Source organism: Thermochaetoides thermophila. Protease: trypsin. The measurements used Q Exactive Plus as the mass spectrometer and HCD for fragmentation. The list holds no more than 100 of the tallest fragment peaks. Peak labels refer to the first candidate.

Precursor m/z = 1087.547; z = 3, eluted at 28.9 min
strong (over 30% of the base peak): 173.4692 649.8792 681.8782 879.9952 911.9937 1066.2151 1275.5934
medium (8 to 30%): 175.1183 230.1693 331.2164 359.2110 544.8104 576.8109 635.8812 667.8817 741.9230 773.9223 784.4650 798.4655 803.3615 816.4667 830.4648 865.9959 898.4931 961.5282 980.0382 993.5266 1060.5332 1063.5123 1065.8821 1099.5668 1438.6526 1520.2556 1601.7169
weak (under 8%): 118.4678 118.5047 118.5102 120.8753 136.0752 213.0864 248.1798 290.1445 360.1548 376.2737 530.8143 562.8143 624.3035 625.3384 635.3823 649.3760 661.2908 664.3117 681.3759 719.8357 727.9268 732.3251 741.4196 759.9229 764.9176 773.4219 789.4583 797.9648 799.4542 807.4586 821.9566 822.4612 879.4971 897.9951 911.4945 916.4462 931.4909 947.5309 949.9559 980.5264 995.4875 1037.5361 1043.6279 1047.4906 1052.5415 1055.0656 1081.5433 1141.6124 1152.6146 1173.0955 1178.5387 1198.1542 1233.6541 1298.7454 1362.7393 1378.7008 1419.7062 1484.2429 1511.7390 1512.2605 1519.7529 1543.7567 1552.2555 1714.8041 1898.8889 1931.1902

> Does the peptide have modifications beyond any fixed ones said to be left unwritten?
Modified: yes (a TMT 6/10/11-plex tag on the N-terminus, oxidation on M2 and a TMT 6/10/11-plex tag on K6).

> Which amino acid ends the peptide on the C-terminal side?
Arginine (R).

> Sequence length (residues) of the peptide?
24 amino acid residues.

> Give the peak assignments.
175.1183 y1+, 290.1445 y2+, 661.2908 y5+, 732.3251 y6+, 803.3615 y7+, 916.4462 y8+, 1063.5123 y9+, 1178.5387 y10+, 1275.5934 y11+, 1438.6526 y12+, 719.8357 y12++, 1601.7169 y13+, 1714.8041 y14+, 1898.8889 y16+, 949.9559 y16++, 1233.6541 y19++, 359.2110 b1+, 664.3117 b4+, 1152.6146 b6+, 576.8109 b6++, 625.3384 b7++, 1362.7393 b8+, 681.8782 b8++, 773.9223 b10++, 830.4648 b11++, 911.9937 b12++, 993.5266 b13++, 1099.5668 b15++, 1173.0955 b16++, 1543.7567 b23++, 1298.7454 b8-CH4SO+, 764.9176 b10-H2O++, 821.9566 b11-NH3++, 331.2164 a1+, 1066.2151 parent-CH4SO+++, 1081.5433 parent-H2O+++, 213.0864 int PD, 360.1548 int PDF, 624.3035 int PSIYY, 136.0752 immonium Y, 230.1693 intact tag, 822.4612 b11-NH3++ isotope

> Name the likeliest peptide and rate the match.
[TMT6plex]-EM[Oxidation]ASMK[TMT6plex]PLPSIYYPDFIAANQEDR (90%) / [TMT6plex]-EMASM[Oxidation]K[TMT6plex]PLPSIYYPDFIAANQEDR (5%)
The peaks do not settle the modification site.

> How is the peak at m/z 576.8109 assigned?
For m/z 576.8109, the assignment is b6++: the first 6 residues (EMASMK), charge 2+.

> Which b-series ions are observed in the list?
b1, b4, b6, b7, b8, b10, b11, b12, b13, b15, b16 and b23.